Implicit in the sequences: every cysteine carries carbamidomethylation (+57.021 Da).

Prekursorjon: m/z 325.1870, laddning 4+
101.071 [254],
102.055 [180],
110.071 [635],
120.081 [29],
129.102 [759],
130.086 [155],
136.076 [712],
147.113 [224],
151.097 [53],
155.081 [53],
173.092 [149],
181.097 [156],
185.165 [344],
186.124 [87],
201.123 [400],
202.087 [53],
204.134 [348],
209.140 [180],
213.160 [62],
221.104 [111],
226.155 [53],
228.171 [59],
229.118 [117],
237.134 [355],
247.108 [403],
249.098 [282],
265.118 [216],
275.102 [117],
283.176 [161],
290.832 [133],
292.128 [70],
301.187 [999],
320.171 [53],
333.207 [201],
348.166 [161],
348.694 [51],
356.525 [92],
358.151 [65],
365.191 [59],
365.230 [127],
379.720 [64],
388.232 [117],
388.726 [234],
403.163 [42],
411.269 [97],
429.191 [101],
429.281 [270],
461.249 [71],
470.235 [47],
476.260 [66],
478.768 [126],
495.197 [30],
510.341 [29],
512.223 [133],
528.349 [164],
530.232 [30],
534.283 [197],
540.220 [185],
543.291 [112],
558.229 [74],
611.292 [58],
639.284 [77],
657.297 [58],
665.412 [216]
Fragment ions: 147.113 -> y1 +K, 204.134 -> y2 +G, 301.187 -> y3 +P, 151.097 -> y3²⁺, 429.281 -> y4 +K, 528.349 -> y5 +V, 665.412 -> y6 +H, 333.207 -> y6²⁺, 478.768 -> y8²⁺ +YQ, 543.291 -> y9²⁺ +E, 213.160 -> b2 +IV, 129.102 -> y1-H2O, 130.086 -> y1-NH3, 186.124 -> y2-H2O, 283.176 -> y3-H2O, 411.269 -> y4-H2O, 388.726 -> y7-NH3²⁺, 534.283 -> y9-H2O²⁺, 185.165 -> a2, 155.081 -> int. PG, 201.123 -> int. VE-CO, 209.140 -> int. HV-CO, 226.155 -> int. KP, 228.171 -> int. VK, 229.118 -> int. VE, 237.134 -> int. HV, 292.128 -> int. YQ, 365.191 -> int. QHV, 365.230 -> int. HVK, 558.229 -> int. EYQH, 101.071 -> immonium Q, 102.055 -> immonium E, 110.071 -> immonium H, 136.076 -> immonium Y
Candidates: {"IVEYQHVKPGK": "almost certain, 99%"}
Molecular formula: C60H96N16O16; Calculated monoisotopic mass: 1296.7190 Da; Error: -0.1 ppm; Explained intensity: 72%; From protein: Elongation factor P (efp, P56004); Location: 23-33; Residues the ladder does not order: I1-V2, Y4-Q5

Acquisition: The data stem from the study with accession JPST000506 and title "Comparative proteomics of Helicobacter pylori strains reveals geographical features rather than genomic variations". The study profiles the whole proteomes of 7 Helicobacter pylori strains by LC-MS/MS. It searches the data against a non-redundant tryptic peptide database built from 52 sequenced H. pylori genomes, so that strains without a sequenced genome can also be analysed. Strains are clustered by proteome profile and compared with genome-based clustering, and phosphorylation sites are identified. The sample: organism: Helicobacter pylori. Digestion was done with trypsin.